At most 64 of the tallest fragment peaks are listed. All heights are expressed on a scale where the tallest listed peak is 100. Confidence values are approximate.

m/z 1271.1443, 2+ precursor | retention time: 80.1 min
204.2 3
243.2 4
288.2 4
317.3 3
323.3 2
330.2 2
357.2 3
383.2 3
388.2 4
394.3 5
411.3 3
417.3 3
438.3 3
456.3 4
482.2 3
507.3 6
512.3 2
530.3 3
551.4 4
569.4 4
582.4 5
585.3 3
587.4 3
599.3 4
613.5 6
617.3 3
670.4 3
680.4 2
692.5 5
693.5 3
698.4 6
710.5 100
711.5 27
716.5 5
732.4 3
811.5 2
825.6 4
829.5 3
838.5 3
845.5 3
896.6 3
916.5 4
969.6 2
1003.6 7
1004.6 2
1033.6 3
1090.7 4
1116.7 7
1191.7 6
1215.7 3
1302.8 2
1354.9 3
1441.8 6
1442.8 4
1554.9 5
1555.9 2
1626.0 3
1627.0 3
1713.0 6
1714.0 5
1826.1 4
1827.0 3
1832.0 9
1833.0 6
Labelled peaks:
- y2, 204.2
- b2, 243.2
- y3, 317.3
- b3, 330.2
- b4-H2O, 383.2
- y4, 388.2
- b5-H2O, 512.3
- b5, 530.3
- b6-H2O, 599.3
- y6, 613.5
- b6, 617.3
- y7-H2O, 692.5
- b7-H2O, 698.4
- y7, 710.5
- y7 isotope, 711.5
- b7, 716.5
- b8-H2O, 811.5
- y8, 825.6
- b8, 829.5
- y9, 896.6
- b9, 916.5
- b10-H2O, 969.6
- y10, 1033.6
- y11, 1090.7
- y12, 1191.7
- y13, 1354.9
- y14, 1441.8
- y14 isotope, 1442.8
- y15, 1554.9
- y15 isotope, 1555.9
- y16, 1626.0
- y16 isotope, 1627.0
- y17, 1713.0
- y17 isotope, 1714.0
- y18, 1826.1
- y18 isotope, 1827.0
- b18, 1832.0
- b18 isotope, 1833.0
Best hit: LESAESVISALSYTGHADPPQALGK
ID confidence: firm
Runners-up: none
Molecular formula: C111H177N29O39
Theoretical neutral mass: 2540.2758 Da
Precursor error: -0.7 ppm
Explained intensity: 75%
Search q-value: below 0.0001
From protein: Transmembrane protein (TGME49_311230, A0A125YPQ0)
Protein positions: 4059-4083
Protein's organism: Toxoplasma gondii
Residues the ladder does not order: L1-E2, A4-E5, P20-Q21, G24-K25

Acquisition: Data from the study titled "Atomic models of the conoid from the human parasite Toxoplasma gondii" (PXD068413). The biological material was derived from Toxoplasma gondii. The protease used was trypsin. Measurements were performed with Orbitrap Eclipse as the instrument. Low-resolution MS/MS; allow 0.5 m/z on fragment masses.